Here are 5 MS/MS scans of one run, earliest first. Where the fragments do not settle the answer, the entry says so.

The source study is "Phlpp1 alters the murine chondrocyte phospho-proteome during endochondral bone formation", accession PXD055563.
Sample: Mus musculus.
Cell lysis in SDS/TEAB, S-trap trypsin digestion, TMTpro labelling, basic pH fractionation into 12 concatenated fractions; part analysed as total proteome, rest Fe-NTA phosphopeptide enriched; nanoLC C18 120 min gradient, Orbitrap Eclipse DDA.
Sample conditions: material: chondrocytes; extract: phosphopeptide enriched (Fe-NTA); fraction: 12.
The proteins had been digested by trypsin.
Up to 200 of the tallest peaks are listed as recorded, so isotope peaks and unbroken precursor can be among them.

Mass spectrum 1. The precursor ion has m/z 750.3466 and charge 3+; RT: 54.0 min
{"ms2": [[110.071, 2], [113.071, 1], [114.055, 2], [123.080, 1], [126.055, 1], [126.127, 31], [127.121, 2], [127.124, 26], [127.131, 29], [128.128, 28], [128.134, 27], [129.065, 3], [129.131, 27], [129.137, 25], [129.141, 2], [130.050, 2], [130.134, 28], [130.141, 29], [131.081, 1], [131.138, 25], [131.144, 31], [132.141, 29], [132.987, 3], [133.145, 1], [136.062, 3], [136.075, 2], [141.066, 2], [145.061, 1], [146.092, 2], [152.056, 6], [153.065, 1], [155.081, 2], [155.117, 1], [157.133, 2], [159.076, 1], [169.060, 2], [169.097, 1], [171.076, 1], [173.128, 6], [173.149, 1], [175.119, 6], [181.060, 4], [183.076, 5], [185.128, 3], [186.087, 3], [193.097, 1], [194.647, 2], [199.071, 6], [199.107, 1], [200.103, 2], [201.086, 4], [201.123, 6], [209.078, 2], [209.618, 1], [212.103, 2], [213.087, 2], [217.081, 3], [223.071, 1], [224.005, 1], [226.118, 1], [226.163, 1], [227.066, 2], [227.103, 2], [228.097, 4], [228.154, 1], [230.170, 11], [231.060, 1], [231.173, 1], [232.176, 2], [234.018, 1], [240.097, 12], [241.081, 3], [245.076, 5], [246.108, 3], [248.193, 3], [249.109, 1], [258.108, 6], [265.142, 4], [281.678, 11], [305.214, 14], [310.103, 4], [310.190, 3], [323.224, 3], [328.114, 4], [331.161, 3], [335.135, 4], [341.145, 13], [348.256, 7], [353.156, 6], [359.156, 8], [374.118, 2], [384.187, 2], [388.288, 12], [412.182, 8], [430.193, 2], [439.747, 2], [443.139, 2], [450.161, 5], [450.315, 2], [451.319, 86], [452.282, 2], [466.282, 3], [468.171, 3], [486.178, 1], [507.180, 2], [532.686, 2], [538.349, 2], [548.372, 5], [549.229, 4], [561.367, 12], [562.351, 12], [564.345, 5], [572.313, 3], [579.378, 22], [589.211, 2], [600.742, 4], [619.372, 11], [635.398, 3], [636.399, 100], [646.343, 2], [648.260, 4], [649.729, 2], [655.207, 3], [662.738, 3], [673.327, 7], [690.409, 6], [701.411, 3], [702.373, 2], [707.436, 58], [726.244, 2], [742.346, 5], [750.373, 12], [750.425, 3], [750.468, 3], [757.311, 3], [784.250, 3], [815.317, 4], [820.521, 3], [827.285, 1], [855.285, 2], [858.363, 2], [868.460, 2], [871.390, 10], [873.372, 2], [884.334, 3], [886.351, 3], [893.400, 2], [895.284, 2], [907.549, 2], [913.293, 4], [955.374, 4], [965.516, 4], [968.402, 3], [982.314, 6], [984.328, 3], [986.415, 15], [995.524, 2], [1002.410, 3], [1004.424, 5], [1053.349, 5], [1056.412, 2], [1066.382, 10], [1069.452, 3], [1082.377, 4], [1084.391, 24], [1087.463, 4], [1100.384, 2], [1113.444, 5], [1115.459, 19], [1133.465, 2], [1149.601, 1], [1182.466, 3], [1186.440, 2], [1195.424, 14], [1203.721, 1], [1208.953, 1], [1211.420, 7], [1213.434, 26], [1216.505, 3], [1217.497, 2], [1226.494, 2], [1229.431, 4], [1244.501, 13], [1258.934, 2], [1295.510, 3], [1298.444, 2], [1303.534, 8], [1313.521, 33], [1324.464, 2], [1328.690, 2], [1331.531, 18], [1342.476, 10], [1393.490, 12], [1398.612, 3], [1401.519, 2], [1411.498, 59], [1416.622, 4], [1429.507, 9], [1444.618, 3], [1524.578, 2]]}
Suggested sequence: (+42.01)-ASGTASRS(+79.97)EDEESLAGQK(+304.21) [90%] or (+42.01)-ASGTAS(+79.97)RSEDEESLAGQK(+304.21) [5%]
These differ only in where the modification sits.
Bond coverage: 14 of 17; Source protein: Microspherule protein 1 (Mcrs1, Q99L90); Taxon: Mus musculus; Residues whose order the peaks leave open: S6-R7, S8-D10
What each peak is under the best match:
451.319: y1
226.163: y1^2+
579.378: y2
636.399: y3
707.436: y4
820.521: y5
907.549: y6
114.055: b1
201.086: b2
258.108: b3
359.156: b4
430.193: b5
673.327: b7
1084.391: b10
1213.434: b11
1342.476: b12
1429.507: b13
561.367: y2-18
562.351: y2-17
281.678: y2-17^2+
619.372: y3-17
310.190: y3-17^2+
690.409: y4-17
183.076: b2-18
240.097: b3-18
341.145: b4-18
412.182: b5-18
742.346: b8-98
871.390: b9-98
986.415: b10-98
1066.382: b10-18
1115.459: b11-98
1195.424: b11-18
1244.501: b12-98
1324.464: b12-18
662.738: b12-18^2+
1331.531: b13-98
1411.498: b13-18
1444.618: b14-98
1524.578: b14-18
331.161: a4
1401.519: a13
129.065: int. AG
131.081: int. GT-28
141.066: int. GT-18
145.061: int. SG
157.133: int. LA-28
159.076: int. GT
173.128: int. SL-28
185.128: int. LA
186.087: int. GQ
199.071: int. ES-18
201.123: int. SL
217.081: int. ES
227.066: int. ED-18
228.097: int. SGT-18
245.076: int. ED
246.108: int. SGT
374.118: int. EDE
305.214: whole tag
126.127: reporter
127.121: reporter
127.124: reporter
127.131: reporter
128.128: reporter
128.134: reporter
129.131: reporter
129.137: reporter
129.141: reporter
130.134: reporter
130.141: reporter
131.138: reporter
131.144: reporter
132.141: reporter
133.145: reporter

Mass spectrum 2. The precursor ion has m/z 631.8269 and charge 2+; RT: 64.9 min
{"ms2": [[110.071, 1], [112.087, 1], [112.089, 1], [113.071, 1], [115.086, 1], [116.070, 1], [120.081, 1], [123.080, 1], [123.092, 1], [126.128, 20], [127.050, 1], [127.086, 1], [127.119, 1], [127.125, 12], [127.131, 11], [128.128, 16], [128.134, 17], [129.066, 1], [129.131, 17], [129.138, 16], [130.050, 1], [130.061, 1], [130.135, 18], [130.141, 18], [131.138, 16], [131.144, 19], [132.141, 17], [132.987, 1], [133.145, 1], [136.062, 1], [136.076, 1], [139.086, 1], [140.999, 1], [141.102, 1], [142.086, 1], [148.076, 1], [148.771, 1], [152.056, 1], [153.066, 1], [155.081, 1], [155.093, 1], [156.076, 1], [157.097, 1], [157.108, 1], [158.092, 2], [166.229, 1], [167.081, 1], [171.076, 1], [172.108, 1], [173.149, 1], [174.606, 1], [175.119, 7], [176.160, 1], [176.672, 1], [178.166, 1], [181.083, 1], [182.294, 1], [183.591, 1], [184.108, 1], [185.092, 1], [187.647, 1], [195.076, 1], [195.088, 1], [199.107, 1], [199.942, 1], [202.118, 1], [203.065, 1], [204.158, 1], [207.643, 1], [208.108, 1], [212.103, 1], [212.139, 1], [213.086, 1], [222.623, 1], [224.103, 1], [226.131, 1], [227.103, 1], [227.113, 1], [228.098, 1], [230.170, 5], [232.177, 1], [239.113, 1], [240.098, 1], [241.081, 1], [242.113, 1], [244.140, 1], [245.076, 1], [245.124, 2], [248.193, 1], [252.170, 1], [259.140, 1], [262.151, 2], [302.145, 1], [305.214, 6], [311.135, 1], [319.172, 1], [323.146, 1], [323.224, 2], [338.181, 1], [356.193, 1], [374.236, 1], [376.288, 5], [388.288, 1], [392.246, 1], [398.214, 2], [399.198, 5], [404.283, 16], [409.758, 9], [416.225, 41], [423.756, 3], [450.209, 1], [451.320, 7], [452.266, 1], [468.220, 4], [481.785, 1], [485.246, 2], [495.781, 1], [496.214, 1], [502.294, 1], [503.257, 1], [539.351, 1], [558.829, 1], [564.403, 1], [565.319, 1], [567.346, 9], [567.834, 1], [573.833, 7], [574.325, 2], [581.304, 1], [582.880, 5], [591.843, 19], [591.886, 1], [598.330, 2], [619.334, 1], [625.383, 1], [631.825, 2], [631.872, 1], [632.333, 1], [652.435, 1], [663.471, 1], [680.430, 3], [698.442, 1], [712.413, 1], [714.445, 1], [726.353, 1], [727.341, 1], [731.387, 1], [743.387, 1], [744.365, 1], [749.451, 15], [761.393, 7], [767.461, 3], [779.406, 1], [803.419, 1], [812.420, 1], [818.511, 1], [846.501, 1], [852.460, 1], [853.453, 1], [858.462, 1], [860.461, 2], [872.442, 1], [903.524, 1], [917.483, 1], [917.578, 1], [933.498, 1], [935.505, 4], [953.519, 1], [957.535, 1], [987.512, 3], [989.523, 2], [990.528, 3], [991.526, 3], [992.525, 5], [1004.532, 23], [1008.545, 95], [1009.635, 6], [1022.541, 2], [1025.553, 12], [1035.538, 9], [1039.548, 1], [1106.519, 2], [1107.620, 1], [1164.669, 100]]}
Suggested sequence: (+304.21)-VYLS(+79.97)PGSR [99%]
Bond coverage: 7 of 7; Residues whose order the peaks leave open: none
What each peak is:
175.119: y1
262.151: y2
319.172: y3
416.225: y4
404.283: b1
567.346: b2
680.430: b3
157.108: y1-18
158.092: y1-17
244.140: y2-18
245.124: y2-17
302.145: y3-17
398.214: y4-18
399.198: y4-17
485.246: y5-98
598.330: y6-98
761.393: y7-98
749.451: b4-98
846.501: b5-98
903.524: b6-98
376.288: a1
539.351: a2
652.435: a3
631.825: precursor^2+
224.103: int. PGS-18
242.113: int. PGS
112.087: Imm-R-17
136.076: Imm-Y
305.214: whole tag
126.128: reporter
127.119: reporter
127.125: reporter
127.131: reporter
128.128: reporter
128.134: reporter
129.131: reporter
129.138: reporter
130.135: reporter
130.141: reporter
131.138: reporter
131.144: reporter
132.141: reporter
133.145: reporter

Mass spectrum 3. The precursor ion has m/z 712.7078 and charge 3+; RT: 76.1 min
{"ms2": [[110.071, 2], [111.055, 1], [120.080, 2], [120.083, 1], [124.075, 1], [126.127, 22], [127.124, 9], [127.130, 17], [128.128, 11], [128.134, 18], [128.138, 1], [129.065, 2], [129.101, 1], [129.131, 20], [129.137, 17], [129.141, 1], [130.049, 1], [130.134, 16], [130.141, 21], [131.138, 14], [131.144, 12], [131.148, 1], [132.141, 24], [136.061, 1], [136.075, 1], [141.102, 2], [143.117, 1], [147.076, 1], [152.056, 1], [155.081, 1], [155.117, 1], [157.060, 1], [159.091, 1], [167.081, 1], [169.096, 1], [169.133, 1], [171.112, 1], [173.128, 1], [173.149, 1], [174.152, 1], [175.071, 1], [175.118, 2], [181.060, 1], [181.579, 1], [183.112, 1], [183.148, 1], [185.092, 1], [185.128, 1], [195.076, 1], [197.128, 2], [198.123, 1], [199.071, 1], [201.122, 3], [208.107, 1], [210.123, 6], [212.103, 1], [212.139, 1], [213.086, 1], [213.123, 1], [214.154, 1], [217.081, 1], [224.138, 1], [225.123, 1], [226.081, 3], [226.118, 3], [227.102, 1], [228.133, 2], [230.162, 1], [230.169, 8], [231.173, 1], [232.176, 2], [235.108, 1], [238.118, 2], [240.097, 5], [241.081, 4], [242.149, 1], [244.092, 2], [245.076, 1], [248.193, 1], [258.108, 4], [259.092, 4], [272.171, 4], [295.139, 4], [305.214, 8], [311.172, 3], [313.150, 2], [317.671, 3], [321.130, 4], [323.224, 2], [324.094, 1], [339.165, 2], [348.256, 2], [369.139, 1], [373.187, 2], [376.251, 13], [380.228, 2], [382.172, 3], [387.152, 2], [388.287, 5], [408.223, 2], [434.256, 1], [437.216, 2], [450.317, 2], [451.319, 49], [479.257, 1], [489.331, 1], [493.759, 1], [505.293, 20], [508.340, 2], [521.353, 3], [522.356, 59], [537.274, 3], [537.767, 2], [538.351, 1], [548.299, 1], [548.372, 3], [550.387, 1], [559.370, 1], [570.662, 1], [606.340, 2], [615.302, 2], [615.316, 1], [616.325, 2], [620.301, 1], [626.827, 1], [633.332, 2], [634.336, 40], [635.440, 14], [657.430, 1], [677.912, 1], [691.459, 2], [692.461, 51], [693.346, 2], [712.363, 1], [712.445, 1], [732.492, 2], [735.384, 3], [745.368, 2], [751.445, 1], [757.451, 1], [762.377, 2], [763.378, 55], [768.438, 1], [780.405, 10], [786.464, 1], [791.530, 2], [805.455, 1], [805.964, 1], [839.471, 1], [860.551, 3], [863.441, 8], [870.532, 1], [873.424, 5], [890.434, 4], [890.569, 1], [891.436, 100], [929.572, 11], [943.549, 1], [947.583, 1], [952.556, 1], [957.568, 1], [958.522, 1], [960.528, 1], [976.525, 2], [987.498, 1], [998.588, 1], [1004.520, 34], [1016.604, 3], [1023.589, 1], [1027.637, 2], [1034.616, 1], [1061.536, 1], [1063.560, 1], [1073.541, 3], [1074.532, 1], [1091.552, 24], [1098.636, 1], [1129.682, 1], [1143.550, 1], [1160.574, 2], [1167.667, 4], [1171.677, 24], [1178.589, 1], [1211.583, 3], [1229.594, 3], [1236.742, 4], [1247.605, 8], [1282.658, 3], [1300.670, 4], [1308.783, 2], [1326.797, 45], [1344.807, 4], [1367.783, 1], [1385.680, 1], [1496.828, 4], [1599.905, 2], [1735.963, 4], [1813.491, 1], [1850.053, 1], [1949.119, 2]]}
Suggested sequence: (+304.21)-AEEEQLSSS(+79.97)VGLAK(+304.21) [55%] or (+304.21)-AEEEQLSS(+79.97)SVGLAK(+304.21) [30%] or (+304.21)-AEEEQLS(+79.97)SSVGLAK(+304.21) [10%]
These differ only in where the modification sits.
Source protein: Rho GTPase-activating protein 29 (Arhgap29, Q8CGF1); Taxon: Mus musculus
What each peak is under the best match:
451.319: y1
522.356: y2
635.440: y3
692.461: y4
791.530: y5
958.522: y6
376.251: b1
505.293: b2
634.336: b3
763.378: b4
891.436: b5
1004.520: b6
1091.552: b7
1178.589: b8
860.551: y6-98
947.583: y7-98
1034.616: y8-98
616.325: b3-18
745.368: b4-18
873.424: b5-18
987.498: b6-17
1073.541: b7-18
1160.574: b8-18
1247.605: b9-98
348.256: a1
606.340: a3
735.384: a4
863.441: a5
976.525: a6
1063.560: a7
143.117: int. GL-28
147.076: int. SS-28
157.060: int. SS-18
171.112: int. GL
173.128: int. LS-28
175.071: int. SS
183.112: int. LS-18
185.128: int. LA
201.122: int. LS
214.154: int. QL-28
240.097: int. EQ-18
241.081: int. EE-18
242.149: int. QL
258.108: int. EQ
259.092: int. EE
324.094: int. S(+79.97)VG
369.139: int. EEQ-18
387.152: int. EEQ
305.214: whole tag
126.127: reporter
127.124: reporter
127.130: reporter
128.128: reporter
128.134: reporter
128.138: reporter
129.131: reporter
129.137: reporter
129.141: reporter
130.134: reporter
130.141: reporter
131.138: reporter
131.144: reporter
131.148: reporter
132.141: reporter

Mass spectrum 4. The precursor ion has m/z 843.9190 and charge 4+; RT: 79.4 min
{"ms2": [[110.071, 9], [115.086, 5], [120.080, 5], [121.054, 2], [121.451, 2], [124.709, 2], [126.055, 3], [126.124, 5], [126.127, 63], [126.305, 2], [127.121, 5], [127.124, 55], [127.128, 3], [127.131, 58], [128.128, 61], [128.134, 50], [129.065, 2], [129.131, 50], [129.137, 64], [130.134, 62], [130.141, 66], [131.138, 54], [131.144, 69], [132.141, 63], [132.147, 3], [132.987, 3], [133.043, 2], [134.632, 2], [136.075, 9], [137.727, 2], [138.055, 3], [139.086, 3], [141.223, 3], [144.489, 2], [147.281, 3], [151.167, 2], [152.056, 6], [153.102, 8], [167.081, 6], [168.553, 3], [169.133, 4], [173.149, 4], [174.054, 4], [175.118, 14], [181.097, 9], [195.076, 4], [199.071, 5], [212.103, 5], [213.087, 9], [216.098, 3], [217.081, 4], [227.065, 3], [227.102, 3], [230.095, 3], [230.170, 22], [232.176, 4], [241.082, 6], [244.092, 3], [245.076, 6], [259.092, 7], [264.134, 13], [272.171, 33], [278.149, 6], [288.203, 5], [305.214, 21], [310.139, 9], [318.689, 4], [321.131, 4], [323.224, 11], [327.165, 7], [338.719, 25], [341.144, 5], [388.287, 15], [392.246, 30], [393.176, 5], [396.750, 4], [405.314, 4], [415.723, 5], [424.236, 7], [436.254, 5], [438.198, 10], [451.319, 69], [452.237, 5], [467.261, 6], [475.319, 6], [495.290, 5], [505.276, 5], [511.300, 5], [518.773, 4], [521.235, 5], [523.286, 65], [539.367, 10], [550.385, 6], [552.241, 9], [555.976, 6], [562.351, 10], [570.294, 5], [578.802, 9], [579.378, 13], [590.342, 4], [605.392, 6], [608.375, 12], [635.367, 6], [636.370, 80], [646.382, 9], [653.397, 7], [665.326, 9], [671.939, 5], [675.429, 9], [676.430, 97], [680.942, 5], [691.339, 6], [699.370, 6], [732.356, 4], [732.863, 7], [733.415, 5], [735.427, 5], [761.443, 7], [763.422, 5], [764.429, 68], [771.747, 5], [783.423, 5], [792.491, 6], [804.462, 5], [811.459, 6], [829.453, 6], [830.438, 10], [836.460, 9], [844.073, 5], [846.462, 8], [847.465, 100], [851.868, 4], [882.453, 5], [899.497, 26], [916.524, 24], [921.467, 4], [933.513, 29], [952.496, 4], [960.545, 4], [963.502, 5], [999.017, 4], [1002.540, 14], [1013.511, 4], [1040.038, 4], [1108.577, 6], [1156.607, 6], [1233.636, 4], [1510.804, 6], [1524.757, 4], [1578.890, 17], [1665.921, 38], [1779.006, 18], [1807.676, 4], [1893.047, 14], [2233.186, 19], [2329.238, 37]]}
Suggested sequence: (+304.21)-SMLQT(+79.97)PPDQNLSGSK(+304.21)S(+79.97)PC(+57.02)PQK(+304.21) [95%]
Bond coverage: 10 of 20; Source protein: Serine/arginine repetitive matrix protein 2 (Srrm2, Q8BTI8); Taxon: Mus musculus; Residues whose order the peaks leave open: T5-L11, S12-S16
What each peak is:
451.319: y1
579.378: y2
676.430: y3
338.719: y3^2+
836.460: y4
933.513: y5
467.261: y5^2+
882.453: y10^2+
392.246: b1
523.286: b2
636.370: b3
764.429: b4
562.351: y2-17
1002.540: y6-98
761.443: y8-98^2+
1578.890: y9-98
1665.921: y10-98
1779.006: y11-98
1893.047: y12-98
2233.186: y15-98
505.276: b2-18
847.465: b5-98
1156.607: b8-98
495.290: a2
608.375: a3
213.087: int. PD
216.098: int. DQ-28
244.092: int. DQ
310.139: int. PPD
341.144: int. PDQ
438.198: int. PPDQ
552.241: int. PPDQN
665.326: int. PPDQNL
133.043: Imm-C(cam)
305.214: whole tag
126.124: reporter
126.127: reporter
127.121: reporter
127.124: reporter
127.128: reporter
127.131: reporter
128.128: reporter
128.134: reporter
129.131: reporter
129.137: reporter
130.134: reporter
130.141: reporter
131.138: reporter
131.144: reporter
132.141: reporter
132.147: reporter

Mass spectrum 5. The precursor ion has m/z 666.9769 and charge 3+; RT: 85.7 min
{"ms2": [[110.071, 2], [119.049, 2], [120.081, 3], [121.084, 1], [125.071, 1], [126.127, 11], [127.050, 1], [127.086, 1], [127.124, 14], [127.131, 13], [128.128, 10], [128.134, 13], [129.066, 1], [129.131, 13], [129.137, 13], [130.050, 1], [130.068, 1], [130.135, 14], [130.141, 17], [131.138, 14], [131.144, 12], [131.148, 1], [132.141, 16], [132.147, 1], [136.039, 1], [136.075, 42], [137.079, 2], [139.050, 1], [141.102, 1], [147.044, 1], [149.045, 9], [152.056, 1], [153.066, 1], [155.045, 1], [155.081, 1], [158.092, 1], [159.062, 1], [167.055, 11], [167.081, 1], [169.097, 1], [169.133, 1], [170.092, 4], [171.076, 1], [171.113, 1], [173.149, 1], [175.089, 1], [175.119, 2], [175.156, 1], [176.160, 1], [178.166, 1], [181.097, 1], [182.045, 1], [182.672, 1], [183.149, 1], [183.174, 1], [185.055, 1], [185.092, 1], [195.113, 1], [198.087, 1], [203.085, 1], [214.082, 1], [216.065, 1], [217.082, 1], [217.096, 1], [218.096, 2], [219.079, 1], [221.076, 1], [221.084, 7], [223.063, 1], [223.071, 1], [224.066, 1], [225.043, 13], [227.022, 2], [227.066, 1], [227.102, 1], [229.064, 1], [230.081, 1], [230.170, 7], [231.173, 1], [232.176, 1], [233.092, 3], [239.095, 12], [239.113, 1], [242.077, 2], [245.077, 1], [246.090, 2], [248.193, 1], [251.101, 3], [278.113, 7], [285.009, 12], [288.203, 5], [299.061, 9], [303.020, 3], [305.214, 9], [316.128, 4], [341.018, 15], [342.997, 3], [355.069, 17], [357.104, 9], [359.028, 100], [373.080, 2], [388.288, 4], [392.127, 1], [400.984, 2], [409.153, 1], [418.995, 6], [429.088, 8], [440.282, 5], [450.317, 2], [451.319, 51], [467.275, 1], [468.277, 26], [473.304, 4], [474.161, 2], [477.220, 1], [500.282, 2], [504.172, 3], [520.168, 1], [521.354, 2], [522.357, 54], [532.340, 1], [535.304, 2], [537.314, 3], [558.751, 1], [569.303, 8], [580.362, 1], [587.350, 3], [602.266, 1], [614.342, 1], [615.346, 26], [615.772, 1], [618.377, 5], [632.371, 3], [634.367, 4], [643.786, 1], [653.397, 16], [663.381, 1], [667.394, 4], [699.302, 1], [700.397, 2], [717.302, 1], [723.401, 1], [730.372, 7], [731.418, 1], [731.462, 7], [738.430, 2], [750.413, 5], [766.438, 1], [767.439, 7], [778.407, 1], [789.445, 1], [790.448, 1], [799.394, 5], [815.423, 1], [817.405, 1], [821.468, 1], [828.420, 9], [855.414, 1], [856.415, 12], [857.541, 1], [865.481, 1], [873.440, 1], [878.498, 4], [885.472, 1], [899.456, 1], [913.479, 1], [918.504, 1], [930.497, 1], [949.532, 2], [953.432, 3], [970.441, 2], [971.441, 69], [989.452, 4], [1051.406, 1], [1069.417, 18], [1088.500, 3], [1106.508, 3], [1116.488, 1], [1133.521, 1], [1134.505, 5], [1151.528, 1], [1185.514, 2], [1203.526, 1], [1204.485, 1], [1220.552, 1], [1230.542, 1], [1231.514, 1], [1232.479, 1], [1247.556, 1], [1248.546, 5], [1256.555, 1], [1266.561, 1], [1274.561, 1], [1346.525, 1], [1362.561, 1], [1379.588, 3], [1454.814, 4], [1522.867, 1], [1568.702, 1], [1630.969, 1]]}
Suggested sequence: (+304.21)-YFDS(+79.97)GDYNMAK(+304.21) [99%]
Bond coverage: 8 of 10; Residues whose order the peaks leave open: S4-D6
What each peak is:
451.319: y1
522.357: y2
653.397: y3
767.439: y4
930.497: y5
468.277: b1
615.346: b2
730.372: b3
1069.417: b6
1232.479: b7
1346.525: b8
750.413: y4-17
913.479: y5-17
799.394: b4-98
856.415: b5-98
971.441: b6-98
1051.406: b6-18
1134.505: b7-98
1248.546: b8-98
1379.588: b9-98
440.282: a1
587.350: a2
1204.485: a7
175.089: int. MA-28
203.085: int. MA
218.096: int. NM-28
246.090: int. NM
278.113: int. YN
409.153: int. YNM
120.081: Imm-F
136.075: Imm-Y
305.214: whole tag
126.127: reporter
127.124: reporter
127.131: reporter
128.128: reporter
128.134: reporter
129.131: reporter
129.137: reporter
130.135: reporter
130.141: reporter
131.138: reporter
131.144: reporter
131.148: reporter
132.141: reporter
132.147: reporter
121.084: Imm-F isotope
137.079: Imm-Y isotope
Probable co-eluting peptide: (+304.21)-VVDLM(+15.99)AYM(+15.99)ASK(+304.21)E, 3+, precursor 666.36. Ions: y2 580.362, b3 618.377, y3 667.394, b4 731.462, y4 738.430, b5 878.498, y5 885.472, b6 949.532